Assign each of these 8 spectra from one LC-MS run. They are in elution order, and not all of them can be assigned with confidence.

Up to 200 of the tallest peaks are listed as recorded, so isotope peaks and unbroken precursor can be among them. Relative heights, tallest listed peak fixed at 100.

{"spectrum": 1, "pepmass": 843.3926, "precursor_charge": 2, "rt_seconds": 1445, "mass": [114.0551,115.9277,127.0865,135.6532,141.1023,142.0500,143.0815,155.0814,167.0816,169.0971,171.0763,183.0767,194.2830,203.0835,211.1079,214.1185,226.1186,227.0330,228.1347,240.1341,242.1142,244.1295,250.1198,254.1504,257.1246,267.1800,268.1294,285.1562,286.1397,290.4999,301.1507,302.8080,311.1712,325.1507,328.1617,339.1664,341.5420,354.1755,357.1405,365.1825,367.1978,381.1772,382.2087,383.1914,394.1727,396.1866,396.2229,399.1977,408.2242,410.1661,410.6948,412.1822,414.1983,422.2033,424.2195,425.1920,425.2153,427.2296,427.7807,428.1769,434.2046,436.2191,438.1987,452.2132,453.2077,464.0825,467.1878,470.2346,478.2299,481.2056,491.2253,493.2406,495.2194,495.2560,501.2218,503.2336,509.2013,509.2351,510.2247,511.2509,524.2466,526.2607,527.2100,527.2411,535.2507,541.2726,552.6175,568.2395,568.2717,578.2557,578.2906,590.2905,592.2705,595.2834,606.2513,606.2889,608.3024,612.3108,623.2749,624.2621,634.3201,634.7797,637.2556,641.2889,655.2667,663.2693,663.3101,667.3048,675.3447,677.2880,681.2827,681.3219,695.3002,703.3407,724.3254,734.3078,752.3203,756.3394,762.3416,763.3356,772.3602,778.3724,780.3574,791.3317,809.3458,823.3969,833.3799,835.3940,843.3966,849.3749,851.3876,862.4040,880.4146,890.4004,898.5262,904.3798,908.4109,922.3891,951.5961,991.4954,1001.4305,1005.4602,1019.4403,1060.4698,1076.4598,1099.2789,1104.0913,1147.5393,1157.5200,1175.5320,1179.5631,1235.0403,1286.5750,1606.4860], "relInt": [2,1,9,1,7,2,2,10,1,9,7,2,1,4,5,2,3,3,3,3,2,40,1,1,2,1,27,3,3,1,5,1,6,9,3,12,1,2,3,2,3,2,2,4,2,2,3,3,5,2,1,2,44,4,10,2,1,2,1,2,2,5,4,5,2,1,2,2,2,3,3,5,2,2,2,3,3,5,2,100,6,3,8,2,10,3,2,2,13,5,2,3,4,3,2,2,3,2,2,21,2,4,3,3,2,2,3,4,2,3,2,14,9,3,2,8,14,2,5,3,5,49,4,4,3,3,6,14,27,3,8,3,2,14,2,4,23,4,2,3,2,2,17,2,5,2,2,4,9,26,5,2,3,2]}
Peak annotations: no assignments
Best match: unidentified
Observed mass: 1684.771 Da

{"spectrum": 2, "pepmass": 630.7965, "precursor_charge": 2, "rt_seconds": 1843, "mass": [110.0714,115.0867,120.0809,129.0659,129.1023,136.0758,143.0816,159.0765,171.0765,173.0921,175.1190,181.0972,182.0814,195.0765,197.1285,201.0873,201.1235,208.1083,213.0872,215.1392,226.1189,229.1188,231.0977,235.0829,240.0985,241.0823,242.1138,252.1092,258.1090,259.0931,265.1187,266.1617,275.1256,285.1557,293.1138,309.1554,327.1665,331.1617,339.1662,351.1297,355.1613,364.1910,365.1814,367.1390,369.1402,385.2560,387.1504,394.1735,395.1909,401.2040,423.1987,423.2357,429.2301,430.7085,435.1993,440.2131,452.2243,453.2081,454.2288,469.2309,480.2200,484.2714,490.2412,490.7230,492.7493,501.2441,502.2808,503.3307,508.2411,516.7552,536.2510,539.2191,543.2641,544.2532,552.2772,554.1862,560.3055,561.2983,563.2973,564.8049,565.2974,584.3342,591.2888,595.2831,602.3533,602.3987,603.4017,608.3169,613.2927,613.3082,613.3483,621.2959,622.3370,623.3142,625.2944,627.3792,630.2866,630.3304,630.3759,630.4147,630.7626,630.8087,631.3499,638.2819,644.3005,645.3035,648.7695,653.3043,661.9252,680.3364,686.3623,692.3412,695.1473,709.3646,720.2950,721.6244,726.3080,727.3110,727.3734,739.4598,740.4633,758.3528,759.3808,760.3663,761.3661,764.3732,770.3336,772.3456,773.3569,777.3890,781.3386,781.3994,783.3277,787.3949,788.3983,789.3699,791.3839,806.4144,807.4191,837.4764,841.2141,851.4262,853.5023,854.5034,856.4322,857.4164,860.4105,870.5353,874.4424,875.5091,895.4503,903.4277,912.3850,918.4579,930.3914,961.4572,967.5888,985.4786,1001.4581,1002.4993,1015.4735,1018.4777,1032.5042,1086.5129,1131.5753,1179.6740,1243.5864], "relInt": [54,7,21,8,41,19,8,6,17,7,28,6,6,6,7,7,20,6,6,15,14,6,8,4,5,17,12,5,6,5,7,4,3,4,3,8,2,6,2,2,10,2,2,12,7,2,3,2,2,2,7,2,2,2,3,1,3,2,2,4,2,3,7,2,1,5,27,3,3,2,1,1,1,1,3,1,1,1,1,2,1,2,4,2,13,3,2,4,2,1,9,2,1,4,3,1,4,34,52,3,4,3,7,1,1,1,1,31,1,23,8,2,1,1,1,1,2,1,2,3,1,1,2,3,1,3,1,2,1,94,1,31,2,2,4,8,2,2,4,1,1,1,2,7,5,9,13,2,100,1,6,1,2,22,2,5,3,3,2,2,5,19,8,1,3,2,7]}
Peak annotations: 120.0809 imm. F, 226.1189 int PGA, 231.0977 a2, 240.0985 int GAE-H2O, 241.0823 b2-H2O, 258.1090 int GAE, 259.0931 b2, 355.1613 int EQP, 369.1402 b3-H2O, 387.1504 b3, 423.2357 y3, 492.7493 y9-H2O++, 552.2772 y4, 608.3169 int PPGAER, 623.3142 y5, 638.2819 b6, 680.3364 y6, 759.3808 y7-H2O, 760.3663 y7-NH3, 761.3661 y7-NH3 iso1, 777.3890 y7, 856.4322 y8-H2O, 857.4164 y8-NH3, 874.4424 y8, 985.4786 y9-NH3, 1002.4993 y9
Best match: EEQPPGAERTF (0.99)
Calculated mass: 1259.5782 Da
Cleavages seen: 7 of 10
Protein's organism: Homo sapiens
Observed mass: 1259.578 Da

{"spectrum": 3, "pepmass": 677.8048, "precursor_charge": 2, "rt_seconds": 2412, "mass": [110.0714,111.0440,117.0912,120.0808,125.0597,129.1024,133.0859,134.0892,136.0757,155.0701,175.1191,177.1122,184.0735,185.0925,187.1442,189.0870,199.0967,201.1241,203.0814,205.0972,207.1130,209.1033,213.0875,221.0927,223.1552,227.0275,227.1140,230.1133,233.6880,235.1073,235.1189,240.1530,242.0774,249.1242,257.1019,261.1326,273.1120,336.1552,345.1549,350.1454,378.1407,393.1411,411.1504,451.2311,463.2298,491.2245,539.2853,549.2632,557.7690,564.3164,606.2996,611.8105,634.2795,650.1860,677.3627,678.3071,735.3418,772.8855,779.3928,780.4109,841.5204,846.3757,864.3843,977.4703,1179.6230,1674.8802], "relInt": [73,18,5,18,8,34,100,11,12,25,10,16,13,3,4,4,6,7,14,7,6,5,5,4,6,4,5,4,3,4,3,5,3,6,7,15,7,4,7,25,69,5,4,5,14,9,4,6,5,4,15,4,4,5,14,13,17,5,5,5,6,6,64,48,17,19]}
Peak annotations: 110.0714 imm. H, 205.0972 y1, 213.0875 a2, 345.1549 y3-H2O, 350.1454 a3, 378.1407 b3, 463.2298 a4, 491.2245 b4, 557.7690 y9++, 606.2996 y5, 735.3418 y6, 846.3757 y7-H2O, 864.3843 y7, 977.4703 y8
Best match: [-17.0265]-QEHIEESRTGW (0.99)
Calculated mass: 1353.5949 Da
Cleavages seen: 6 of 10
Protein's organism: Homo sapiens
Observed mass: 1353.595 Da

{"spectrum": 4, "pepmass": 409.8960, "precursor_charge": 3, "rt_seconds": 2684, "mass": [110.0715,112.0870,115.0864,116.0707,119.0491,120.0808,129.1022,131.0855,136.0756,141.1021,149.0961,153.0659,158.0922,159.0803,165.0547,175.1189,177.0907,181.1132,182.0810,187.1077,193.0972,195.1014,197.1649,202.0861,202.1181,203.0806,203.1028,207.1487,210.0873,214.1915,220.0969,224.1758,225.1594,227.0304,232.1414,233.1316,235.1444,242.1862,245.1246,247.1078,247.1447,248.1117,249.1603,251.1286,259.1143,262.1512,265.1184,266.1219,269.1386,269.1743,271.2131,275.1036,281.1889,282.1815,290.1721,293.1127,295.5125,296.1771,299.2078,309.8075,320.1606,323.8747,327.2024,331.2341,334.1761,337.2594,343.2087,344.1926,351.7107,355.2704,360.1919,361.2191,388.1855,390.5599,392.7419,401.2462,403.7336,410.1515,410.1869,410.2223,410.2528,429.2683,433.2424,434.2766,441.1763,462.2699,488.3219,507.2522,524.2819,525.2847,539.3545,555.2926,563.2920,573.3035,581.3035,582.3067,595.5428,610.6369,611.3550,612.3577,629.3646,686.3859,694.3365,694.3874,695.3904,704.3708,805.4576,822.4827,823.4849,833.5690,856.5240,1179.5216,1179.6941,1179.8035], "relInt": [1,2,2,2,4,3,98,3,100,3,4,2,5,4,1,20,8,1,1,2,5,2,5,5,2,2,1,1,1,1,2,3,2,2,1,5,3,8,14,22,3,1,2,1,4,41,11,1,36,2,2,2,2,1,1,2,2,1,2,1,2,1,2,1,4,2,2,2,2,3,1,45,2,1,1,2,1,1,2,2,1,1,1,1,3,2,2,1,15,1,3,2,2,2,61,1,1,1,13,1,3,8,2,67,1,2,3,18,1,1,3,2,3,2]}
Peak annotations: 112.0870 imm. R-NH3, 136.0756 imm. Y, 158.0922 y1-NH3, 175.1189 y1, 181.1132 y3++, 187.1077 int VS, 214.1915 int LK-CO, 242.1862 int LK, 245.1246 y2-NH3, 262.1512 y2, 265.1184 a2, 266.1219 a2 iso1, 275.1036 b2-H2O, 293.1127 b2, 299.2078 int KLG, 320.1606 int GYV, 334.1761 int LGY, 343.2087 y3-H2O, 344.1926 y3-NH3, 355.2704 int LKL, 361.2191 y3, 388.1855 b3-H2O, 433.2424 int LGYV, 462.2699 int KLGY, 507.2522 y4-NH3, 524.2819 y4, 525.2847 y4 iso1, 563.2920 y5-H2O, 581.3035 y5, 582.3067 y5 iso1, 629.3646 b5-H2O, 686.3859 b6-H2O, 694.3874 y6, 695.3904 y6 iso1, 805.4576 y7-NH3, 822.4827 y7, 823.4849 y7 iso1
Best match: EYLKLGYVSR (0.99)
Calculated mass: 1226.6659 Da
Cleavages seen: 8 of 9
Protein's organism: Homo sapiens
Observed mass: 1226.666 Da

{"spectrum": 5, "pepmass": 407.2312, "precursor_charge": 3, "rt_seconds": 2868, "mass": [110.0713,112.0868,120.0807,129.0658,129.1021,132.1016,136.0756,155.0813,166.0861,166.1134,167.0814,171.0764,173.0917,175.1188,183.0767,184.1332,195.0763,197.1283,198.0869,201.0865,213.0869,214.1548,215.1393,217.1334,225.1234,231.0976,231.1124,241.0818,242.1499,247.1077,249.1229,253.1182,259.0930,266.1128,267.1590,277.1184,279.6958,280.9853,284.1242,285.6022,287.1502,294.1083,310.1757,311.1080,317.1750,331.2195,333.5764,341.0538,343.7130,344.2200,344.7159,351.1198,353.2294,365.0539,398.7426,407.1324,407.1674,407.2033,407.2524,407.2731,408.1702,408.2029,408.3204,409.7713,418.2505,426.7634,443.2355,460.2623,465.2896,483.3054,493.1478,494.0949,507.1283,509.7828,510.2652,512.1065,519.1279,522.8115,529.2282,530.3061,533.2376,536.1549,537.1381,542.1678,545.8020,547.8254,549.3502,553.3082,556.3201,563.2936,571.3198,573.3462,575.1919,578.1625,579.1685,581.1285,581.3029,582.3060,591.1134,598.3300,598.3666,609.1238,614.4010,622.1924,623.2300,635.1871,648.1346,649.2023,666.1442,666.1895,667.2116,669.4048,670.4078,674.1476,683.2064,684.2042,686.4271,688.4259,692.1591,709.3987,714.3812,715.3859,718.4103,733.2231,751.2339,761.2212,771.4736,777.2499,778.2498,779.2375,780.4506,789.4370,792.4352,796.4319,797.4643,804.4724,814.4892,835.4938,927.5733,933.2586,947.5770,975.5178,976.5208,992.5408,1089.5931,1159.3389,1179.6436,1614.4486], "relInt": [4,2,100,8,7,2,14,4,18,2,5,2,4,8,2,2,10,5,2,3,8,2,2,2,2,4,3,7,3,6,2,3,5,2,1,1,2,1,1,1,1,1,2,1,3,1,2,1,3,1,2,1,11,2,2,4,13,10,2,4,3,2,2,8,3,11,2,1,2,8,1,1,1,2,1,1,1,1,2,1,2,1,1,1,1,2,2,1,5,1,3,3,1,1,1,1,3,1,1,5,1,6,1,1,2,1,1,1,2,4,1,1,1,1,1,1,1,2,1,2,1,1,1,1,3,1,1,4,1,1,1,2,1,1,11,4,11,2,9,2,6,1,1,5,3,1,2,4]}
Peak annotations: 112.0868 imm. R-NH3, 136.0756 imm. Y, 166.1134 y2++, 175.1188 y1, 331.2195 y2, 398.7426 y6-H2O++, 443.2355 y3-NH3, 460.2623 y3, 556.3201 y4-NH3, 573.3462 y4, 669.4048 y5-NH3, 670.4078 y5-NH3 iso1, 686.4271 y5, 797.4643 y6-NH3, 814.4892 y6, 927.5733 y7
Best match: EYIQILERR (0.99)
Calculated mass: 1218.6721 Da
Cleavages seen: 7 of 8
Protein's organism: Homo sapiens
Observed mass: 1218.672 Da

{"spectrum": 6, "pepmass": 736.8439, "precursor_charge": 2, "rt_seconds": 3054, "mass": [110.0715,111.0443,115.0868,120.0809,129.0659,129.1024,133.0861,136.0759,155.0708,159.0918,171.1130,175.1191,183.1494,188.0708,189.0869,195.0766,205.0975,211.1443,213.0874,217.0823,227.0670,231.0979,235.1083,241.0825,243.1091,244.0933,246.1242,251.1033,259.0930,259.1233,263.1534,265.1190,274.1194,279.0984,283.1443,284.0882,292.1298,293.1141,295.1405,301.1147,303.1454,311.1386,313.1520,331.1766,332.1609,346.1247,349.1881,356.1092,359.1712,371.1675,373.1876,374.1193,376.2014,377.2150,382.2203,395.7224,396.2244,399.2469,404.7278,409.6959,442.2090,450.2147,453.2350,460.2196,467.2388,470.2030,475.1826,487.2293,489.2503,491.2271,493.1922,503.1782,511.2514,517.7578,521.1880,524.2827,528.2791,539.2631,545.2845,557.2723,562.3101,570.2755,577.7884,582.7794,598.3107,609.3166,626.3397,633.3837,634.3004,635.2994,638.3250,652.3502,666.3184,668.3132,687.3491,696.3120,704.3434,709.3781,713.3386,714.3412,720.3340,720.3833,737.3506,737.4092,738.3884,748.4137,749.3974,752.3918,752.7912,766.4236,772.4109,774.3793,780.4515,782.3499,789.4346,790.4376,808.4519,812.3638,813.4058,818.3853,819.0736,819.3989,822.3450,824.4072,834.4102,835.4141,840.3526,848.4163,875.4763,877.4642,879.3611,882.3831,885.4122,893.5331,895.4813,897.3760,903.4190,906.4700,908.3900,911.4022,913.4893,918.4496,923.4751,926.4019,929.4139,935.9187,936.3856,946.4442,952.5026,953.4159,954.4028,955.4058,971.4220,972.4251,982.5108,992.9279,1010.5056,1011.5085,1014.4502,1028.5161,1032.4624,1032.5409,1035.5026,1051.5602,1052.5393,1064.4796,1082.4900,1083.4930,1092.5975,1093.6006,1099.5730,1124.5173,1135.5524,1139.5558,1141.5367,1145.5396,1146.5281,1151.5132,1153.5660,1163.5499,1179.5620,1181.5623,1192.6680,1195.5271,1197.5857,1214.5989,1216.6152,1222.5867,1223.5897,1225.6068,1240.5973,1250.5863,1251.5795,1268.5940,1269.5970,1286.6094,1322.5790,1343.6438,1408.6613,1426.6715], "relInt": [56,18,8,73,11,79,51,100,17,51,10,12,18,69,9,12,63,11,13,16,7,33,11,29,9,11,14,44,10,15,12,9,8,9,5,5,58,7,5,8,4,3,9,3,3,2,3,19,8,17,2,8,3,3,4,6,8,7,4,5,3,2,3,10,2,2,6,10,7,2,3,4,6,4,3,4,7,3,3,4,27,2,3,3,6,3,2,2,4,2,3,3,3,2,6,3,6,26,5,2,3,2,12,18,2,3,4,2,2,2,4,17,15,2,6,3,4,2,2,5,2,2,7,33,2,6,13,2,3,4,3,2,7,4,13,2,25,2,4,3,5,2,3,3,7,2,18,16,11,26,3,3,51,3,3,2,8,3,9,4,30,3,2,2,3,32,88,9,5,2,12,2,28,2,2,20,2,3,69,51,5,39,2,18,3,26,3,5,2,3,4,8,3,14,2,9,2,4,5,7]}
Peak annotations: 120.0809 imm. F, 136.0759 imm. Y, 159.0918 imm. W, 205.0975 y1, 231.0979 a2, 241.0825 b2-H2O, 259.0930 b2, 274.1194 y2-H2O, 292.1298 y2, 346.1247 a3, 356.1092 b3-H2O, 373.1876 y3-H2O, 374.1193 b3, 399.2469 int RGGK, 467.2388 int FYR, 493.1922 a4, 503.1782 b4-H2O, 521.1880 b4, 772.4109 y7-NH3, 789.4346 y7, 790.4376 y7 iso1, 812.3638 a6, 822.3450 b6-H2O, 840.3526 b6, 879.3611 b7-H2O, 897.3760 b7, 926.4019 a8, 936.3856 b8-H2O, 952.5026 y8, 954.4028 b8, 955.4058 b8 iso1, 1064.4796 b9-H2O, 1082.4900 b9, 1083.4930 b9 iso1, 1099.5730 y9, 1153.5660 a10, 1163.5499 b10-H2O, 1181.5623 b10, 1214.5989 y10, 1240.5973 a11, 1250.5863 b11-H2O, 1251.5795 b11-H2O iso1, 1268.5940 b11, 1269.5970 b11 iso1, 1343.6438 y11
Best match: EEDFYRGGKVSW (0.99)
Calculated mass: 1471.6732 Da
Cleavages seen: 11 of 11
Protein's organism: Homo sapiens
Observed mass: 1471.673 Da

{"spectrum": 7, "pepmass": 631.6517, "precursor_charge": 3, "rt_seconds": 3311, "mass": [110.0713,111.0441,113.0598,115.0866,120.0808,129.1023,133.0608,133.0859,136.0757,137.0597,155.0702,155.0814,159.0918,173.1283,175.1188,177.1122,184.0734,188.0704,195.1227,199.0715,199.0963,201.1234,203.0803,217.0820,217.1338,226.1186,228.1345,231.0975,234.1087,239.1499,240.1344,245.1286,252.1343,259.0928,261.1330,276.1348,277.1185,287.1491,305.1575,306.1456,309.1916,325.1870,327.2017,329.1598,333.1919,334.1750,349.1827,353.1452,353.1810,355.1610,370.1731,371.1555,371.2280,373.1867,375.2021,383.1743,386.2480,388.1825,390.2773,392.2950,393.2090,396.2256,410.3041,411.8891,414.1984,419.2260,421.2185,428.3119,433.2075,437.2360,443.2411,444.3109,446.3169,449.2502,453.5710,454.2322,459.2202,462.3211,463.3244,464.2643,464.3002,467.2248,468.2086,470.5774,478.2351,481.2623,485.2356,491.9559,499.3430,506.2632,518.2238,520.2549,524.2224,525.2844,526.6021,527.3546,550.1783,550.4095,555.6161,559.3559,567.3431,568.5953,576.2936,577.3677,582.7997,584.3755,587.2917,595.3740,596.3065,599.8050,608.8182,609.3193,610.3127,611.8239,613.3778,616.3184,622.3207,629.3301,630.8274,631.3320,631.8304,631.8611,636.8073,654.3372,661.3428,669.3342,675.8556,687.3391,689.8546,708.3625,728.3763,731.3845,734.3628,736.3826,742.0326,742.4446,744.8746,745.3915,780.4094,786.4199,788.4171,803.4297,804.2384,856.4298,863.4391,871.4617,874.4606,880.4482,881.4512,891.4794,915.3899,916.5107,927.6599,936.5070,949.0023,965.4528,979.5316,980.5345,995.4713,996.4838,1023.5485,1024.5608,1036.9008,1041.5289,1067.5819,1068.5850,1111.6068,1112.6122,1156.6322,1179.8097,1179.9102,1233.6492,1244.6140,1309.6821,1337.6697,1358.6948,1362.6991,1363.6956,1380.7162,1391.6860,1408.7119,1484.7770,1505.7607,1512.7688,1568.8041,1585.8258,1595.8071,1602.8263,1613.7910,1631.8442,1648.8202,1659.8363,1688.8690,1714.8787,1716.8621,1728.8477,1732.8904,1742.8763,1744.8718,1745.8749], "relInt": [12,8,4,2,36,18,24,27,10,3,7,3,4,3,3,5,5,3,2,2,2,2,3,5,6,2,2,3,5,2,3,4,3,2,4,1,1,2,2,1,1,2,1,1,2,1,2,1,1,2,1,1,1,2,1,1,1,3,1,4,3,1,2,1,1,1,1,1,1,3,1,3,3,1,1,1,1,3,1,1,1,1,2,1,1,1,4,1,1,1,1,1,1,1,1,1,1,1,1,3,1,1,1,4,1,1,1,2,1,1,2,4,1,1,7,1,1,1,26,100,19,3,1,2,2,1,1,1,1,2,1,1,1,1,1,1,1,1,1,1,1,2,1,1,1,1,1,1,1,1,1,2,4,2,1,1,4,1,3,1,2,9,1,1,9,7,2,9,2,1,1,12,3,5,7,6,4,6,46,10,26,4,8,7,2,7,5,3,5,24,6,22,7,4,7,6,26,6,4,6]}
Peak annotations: 120.0808 imm. F, 133.0608 y1, 217.0820 y2-NH3, 217.1338 a2, 234.1087 y2, 245.1286 b2, 252.1343 int PPG, 329.1598 int GRD, 353.1810 int SAPP, 370.1731 y4-H2O, 371.1555 y4-NH3, 373.1867 int PFQ, 388.1825 y4, 467.2248 y5-H2O, 468.2086 y5-NH3, 485.2356 y5, 520.2549 b4, 576.2936 b9++, 744.8746 b13-NH3++, 880.4482 b7, 881.4512 b7 iso1, 995.4713 b8, 1309.6821 a11, 1337.6697 b11, 1380.7162 a12, 1391.6860 b12-NH3, 1408.7119 b12, 1505.7607 b13, 1602.8263 b14, 1631.8442 a15, 1648.8202 y15, 1659.8363 b15, 1728.8477 y16-NH3, 1742.8763 b16-H2O, 1745.8749 y16
Best match: FPFQFGRDRVSAPPGTN (0.99)
Calculated mass: 1891.9329 Da
Cleavages seen: 12 of 16
Protein's organism: Homo sapiens
Observed mass: 1891.933 Da

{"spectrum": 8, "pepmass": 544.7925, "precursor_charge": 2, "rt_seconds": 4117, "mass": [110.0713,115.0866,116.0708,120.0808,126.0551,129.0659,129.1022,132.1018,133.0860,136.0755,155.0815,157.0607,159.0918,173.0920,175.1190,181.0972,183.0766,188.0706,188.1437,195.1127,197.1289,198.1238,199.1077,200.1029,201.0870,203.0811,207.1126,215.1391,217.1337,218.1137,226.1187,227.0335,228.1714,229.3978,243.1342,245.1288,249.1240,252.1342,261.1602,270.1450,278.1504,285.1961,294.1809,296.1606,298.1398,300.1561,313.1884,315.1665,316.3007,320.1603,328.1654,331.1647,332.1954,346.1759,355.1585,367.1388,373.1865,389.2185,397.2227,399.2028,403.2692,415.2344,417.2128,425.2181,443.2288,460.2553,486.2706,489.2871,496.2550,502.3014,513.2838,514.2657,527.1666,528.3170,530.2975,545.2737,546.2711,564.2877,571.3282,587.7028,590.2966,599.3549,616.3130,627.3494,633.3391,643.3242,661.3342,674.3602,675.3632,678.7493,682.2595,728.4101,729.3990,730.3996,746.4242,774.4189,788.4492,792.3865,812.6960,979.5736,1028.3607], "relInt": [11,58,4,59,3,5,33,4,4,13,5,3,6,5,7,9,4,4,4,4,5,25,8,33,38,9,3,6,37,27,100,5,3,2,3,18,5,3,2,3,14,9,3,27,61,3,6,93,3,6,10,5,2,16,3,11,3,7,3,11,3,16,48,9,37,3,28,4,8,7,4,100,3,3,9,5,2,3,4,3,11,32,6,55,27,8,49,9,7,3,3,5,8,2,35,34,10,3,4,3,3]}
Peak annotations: 120.0808 imm. F, 200.1029 y2-H2O, 201.0870 y2-NH3, 217.1337 a2, 218.1137 y2, 245.1288 b2, 278.1504 int PPT-H2O, 296.1606 int PPT, 298.1398 y3-NH3, 315.1665 y3, 320.1603 int TFA, 328.1654 int PTF-H2O, 332.1954 int FAI, 346.1759 int PTF, 415.2344 a4, 417.2128 int PTFA, 425.2181 b4-H2O, 443.2288 b4, 514.2657 int PPTFA, 530.2975 int PTFAI, 590.2966 b5, 627.3494 int PPTFAI, 633.3391 a6, 643.3242 b6-H2O, 661.3342 b6, 729.3990 y7-H2O, 730.3996 y7-H2O iso1, 746.4242 a7, 774.4189 b7
Best match: FPPTFAIPQA (0.98)
Calculated mass: 1087.5702 Da
Cleavages seen: 6 of 9
Protein's organism: Homo sapiens
Observed mass: 1087.570 Da

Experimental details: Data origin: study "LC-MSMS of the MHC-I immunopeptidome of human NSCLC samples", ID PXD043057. Derived from Homo sapiens. Undigested sample; no protease applied. Which instrument? orbitrap.